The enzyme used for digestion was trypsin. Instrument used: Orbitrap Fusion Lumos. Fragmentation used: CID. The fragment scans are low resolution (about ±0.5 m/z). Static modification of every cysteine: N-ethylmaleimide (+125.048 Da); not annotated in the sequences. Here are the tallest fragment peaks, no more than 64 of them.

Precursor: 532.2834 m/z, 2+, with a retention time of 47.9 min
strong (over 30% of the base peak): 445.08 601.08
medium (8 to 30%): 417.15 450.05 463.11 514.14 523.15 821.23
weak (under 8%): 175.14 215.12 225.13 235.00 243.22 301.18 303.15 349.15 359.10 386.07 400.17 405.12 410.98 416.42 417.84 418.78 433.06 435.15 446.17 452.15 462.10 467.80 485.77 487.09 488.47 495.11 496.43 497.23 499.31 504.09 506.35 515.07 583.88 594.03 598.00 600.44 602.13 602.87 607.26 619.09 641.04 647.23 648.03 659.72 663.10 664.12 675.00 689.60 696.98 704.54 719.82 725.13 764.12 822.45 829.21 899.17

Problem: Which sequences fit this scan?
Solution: EIGYPVMVR (firm, 99%)

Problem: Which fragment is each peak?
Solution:
215.12  a2
301.18  y5++
405.12  y3
435.15  a4
445.08  b4-H2O
446.17  b4-H2O M+1
463.11  b4
504.09  y4
523.15  parent-H2O++
601.08  y5
602.13  y5 M+1
821.23  y7

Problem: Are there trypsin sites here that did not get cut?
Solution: No missed sites.